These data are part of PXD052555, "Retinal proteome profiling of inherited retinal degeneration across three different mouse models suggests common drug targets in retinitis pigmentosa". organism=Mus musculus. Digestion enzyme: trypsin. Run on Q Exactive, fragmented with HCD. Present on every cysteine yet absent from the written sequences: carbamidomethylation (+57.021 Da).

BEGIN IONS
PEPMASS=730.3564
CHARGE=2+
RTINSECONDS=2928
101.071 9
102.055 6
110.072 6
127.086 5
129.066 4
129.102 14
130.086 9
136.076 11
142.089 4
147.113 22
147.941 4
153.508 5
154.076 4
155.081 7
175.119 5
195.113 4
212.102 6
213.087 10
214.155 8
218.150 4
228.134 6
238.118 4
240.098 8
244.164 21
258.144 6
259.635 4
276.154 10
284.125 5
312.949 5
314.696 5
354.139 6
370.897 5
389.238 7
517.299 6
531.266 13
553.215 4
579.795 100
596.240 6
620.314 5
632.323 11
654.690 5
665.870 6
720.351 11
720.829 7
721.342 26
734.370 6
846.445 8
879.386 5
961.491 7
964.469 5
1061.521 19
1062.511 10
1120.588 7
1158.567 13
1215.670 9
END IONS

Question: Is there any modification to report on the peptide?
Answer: None.

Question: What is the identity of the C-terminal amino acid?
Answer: Lysine (K).

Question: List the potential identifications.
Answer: QQNQDTLDQLEK
Confidence: very high, 99%

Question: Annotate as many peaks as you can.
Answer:
101.071	a1
102.055	imm(E)
129.102	y1-H2O
130.086	y1-NH3
147.113	y1
240.098	b2-NH3
258.144	y2-H2O
276.154	y2
354.139	b3-NH3
389.238	y3
517.299	y4
596.240	b5-H2O
632.323	y5
721.342	precursor-H2O++

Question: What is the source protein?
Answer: Golgin subfamily A member 2 (Golga2, Q921M4), residues 185 to 196.